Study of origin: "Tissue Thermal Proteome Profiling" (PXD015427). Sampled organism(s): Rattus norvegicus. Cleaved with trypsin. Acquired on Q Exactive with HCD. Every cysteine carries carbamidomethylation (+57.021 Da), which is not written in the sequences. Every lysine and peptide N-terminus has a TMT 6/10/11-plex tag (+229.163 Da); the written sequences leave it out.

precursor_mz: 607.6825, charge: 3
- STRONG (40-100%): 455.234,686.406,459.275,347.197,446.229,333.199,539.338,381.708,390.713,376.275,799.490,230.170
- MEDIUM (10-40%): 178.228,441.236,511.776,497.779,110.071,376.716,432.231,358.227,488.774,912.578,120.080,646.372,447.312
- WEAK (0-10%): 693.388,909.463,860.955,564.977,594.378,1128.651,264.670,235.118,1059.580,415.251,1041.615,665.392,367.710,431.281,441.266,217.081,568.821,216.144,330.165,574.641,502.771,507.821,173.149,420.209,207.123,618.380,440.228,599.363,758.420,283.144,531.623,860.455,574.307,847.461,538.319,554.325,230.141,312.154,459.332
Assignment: QTPHSEIIFYK, probability 0.99
Modifications: only the fixed ones; Chemical formula: C80[13C]8H135N17[15N]2O22; Monoisotopic mass: 1820.0238 Da; Mass error: +1.0 ppm; Explained intensity: 73%; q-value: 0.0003; Protein match: ASH2 like histone lysine methyltransferase complex subunit (Ash2l, A0A0G2JT90); Observed mass: 1820.026 Da; Order not shown by the fragments: P3-H4
Matched peaks:
455.234	b6^2+
686.406	y3
459.275	b2
347.197	b4^2+
446.229	b6-18^2+
539.338	y2
381.708	b5-18^2+
390.713	b5^2+
376.275	y1
799.490	y4
230.170	cleaved tag
511.776	b7^2+
110.071	Imm-H
358.227	b1
912.578	y5
120.080	Imm-F
693.388	b4
909.463	b6
1128.651	y7
235.118	internal-PH
1041.615	y6
665.392	a4
431.281	a2
441.266	b2-18
217.081	internal-SE
330.165	internal-SEI
502.771	b7-18^2+
207.123	internal-PH-28
538.319	b3-18
312.154	internal-SEI-18